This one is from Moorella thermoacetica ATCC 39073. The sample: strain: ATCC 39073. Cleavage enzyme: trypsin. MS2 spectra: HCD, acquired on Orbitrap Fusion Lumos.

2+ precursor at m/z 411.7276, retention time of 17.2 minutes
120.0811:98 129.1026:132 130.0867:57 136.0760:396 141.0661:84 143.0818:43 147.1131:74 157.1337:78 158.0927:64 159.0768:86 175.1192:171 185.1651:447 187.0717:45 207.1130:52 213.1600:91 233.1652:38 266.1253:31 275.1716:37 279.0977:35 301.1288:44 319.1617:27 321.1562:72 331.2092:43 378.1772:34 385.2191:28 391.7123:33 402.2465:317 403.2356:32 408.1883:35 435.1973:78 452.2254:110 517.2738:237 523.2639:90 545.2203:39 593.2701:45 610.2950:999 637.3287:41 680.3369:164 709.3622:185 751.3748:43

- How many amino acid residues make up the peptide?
  It has 8 residues.

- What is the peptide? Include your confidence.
    IVSAGGYR, 0.99

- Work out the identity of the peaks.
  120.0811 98 none
129.1026 132 none
130.0867 57 none
136.0760 396 imm. Y
141.0661 84 int. SA-H2O
143.0818 43 none
147.1131 74 none
157.1337 78 none
158.0927 64 y1-NH3+
159.0768 86 int. SA
175.1192 171 y1+
185.1651 447 a2+
187.0717 45 none
207.1130 52 none
213.1600 91 b2+
233.1652 38 none
266.1253 31 none
275.1716 37 none
279.0977 35 none
301.1288 44 none
319.1617 27 none
321.1562 72 y2-NH3+
331.2092 43 none
378.1772 34 y3-NH3+
385.2191 28 none
391.7123 33 none
402.2465 317 none
403.2356 32 none
408.1883 35 none
435.1973 78 y4-NH3+
452.2254 110 y4+
517.2738 237 none
523.2639 90 y5+
545.2203 39 none
593.2701 45 y6-NH3+
610.2950 999 y6+
637.3287 41 none
680.3369 164 none
709.3622 185 y7+
751.3748 43 none
Probable co-eluting peptide: AAYDAGVR/2 at m/z 411.71, with 143.0818 -> b2+; 331.2092 -> y3+; 402.2465 -> y4+; 517.2738 -> y5+; 680.3369 -> y6+; 751.3748 -> y7+